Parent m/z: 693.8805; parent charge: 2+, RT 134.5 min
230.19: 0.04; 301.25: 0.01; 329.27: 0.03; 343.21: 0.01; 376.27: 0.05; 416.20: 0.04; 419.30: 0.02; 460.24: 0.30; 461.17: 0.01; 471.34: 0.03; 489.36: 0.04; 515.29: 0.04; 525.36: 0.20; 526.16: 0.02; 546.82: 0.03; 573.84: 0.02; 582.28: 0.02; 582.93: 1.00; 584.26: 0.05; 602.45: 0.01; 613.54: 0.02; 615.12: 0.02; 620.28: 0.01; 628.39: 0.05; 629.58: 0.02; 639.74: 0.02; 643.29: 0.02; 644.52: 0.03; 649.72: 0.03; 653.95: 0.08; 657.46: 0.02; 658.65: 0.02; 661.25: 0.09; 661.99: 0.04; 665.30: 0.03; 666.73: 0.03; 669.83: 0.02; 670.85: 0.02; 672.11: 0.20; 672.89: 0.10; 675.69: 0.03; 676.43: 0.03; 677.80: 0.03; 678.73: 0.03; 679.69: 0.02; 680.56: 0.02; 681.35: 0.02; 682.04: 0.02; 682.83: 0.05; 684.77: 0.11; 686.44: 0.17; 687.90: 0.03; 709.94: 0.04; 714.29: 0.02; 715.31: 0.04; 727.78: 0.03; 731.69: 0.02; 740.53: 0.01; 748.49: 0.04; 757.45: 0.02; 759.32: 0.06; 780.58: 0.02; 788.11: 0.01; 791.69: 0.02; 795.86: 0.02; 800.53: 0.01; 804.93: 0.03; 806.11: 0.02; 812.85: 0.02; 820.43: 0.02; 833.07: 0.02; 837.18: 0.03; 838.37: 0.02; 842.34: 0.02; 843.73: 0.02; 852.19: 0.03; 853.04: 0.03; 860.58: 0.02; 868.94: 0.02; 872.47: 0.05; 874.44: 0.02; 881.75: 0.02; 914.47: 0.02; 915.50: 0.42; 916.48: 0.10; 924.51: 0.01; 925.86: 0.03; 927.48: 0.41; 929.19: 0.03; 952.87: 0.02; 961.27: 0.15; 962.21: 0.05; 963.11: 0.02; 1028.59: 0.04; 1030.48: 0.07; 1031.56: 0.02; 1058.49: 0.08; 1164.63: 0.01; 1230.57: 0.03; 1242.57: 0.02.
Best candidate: (+229.16)-VWISPDTPSR
Confidence: very strong
Mass error: -3.0 ppm; Share of listed intensity explained: 25%; Bond coverage: 6 of 9; Source protein: Cystathionine beta-synthase (Cbs, P32232); Residues: 39-48; Taxon: Rattus norvegicus; Precursor neutral mass: 1385.746 Da
Peak labels:
* 460.24 = y4
* 672.11 = y6
* 759.32 = y7
* 872.47 = y8
* 1058.49 = y9
* 329.27 = b1
* 515.29 = b2
* 628.39 = b3
* 715.31 = b4
* 927.48 = b6
* 1028.59 = b7
* 684.77 = prec-H2O^2+
* 461.17 = y4 M+1
* 629.58 = b3 M+1

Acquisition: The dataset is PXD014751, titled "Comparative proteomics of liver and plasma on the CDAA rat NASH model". Organism: Rattus norvegicus. The digesting enzyme was trypsin. Tandem mass spectra were obtained on Orbitrap Fusion Lumos by means of CID fragmentation. Fragment m/z values are accurate only to about 0.5.